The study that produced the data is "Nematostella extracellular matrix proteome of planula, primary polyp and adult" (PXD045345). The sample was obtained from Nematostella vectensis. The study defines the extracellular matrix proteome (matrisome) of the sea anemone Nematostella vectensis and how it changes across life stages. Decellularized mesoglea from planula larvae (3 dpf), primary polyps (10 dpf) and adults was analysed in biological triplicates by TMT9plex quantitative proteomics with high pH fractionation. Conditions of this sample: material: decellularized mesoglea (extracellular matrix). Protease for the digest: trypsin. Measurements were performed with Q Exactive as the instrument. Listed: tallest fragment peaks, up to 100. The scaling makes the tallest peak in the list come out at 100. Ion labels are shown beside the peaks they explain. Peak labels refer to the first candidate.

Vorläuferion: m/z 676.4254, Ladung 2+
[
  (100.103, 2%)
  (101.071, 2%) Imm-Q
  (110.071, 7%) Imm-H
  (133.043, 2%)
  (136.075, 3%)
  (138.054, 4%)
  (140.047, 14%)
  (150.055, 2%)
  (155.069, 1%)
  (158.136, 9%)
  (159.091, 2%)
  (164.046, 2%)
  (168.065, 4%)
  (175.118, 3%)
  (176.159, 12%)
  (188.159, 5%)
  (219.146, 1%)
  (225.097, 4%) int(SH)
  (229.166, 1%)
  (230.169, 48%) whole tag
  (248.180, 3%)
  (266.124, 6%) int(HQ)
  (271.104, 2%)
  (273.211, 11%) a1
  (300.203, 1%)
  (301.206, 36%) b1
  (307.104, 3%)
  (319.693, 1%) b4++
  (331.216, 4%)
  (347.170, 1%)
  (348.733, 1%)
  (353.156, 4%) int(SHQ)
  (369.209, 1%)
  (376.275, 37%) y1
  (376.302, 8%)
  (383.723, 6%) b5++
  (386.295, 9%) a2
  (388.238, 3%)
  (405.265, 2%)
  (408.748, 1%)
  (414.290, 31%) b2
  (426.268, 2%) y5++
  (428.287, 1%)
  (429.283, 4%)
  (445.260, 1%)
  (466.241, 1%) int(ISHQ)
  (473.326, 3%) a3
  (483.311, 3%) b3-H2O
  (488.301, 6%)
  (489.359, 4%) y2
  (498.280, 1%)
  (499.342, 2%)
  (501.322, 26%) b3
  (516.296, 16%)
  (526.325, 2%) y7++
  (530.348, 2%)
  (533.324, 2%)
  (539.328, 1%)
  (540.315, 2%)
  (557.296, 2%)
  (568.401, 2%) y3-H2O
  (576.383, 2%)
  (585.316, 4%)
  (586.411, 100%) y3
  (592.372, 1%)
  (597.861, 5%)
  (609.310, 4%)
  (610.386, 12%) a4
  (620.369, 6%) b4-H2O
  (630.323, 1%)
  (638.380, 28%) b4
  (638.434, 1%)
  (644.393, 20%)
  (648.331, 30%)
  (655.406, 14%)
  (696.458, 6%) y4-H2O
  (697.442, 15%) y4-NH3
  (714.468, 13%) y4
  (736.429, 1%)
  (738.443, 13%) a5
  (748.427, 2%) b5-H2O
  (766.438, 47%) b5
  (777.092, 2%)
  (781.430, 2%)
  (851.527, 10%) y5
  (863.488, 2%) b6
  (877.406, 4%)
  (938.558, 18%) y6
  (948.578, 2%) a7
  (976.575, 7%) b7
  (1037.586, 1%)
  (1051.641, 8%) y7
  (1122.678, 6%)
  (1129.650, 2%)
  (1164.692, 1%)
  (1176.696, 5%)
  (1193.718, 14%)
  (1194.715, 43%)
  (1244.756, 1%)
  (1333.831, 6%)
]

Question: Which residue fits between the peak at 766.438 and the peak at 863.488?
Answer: The residue mass of proline (P) is 97.053, which matches the gap of 97.050.

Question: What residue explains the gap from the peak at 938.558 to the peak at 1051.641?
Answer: Observed 113.083, residue mass 113.084, matched to leucine or isoleucine (L/I).

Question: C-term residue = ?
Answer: Lysine (K)

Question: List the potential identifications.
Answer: [+229.1629]-AISHQPIK[+229.1629]
Reliability: confident, 99%
Other contenders: -

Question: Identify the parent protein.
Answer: Uncharacterized protein (NEMVEDRAFT_v1g110064, A7S9M0), residues 12 to 19.

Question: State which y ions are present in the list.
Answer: y1, y2, y3, y4, y5, y6 and y7.

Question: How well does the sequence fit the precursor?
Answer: A theoretical m/z of 676.4267 puts the error at -2.0 ppm.

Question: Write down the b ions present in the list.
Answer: b1, b2, b3, b4, b5, b6 and b7.